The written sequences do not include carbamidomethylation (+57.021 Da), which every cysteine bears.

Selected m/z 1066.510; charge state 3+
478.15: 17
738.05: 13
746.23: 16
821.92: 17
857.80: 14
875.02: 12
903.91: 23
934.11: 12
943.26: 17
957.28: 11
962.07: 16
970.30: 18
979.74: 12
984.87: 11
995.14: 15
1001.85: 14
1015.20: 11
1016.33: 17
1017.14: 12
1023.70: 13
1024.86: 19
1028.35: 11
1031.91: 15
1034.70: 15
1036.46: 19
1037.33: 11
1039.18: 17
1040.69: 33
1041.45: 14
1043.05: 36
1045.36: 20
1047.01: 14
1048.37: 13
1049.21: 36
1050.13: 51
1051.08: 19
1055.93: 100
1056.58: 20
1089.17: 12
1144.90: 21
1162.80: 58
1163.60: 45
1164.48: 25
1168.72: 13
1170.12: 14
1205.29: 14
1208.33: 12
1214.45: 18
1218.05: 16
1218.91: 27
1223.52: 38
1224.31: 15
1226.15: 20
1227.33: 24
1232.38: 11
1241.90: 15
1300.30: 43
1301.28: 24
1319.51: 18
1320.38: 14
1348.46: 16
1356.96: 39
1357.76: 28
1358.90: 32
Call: CPEVLFQPSFIGMEAPGIHETTYNSIMK selected as M+1
ID confidence: speculative, 20%
Other candidates: CPEVLFQPSFIGMEAPGIHETTYN[+0.9840]SIMK - speculative, 10%
Measured neutral mass: 3196.508 Da (M+1 peak)
What each peak is (best match):
478.15	y4
957.28	y8
1055.93	b19(2+)
1223.52	y10
1226.15	y22(2+)

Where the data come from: Proteins were cut into peptides with trypsin. Acquired with CID fragmentation. Fragment masses are of low resolution, good to about 0.5 m/z.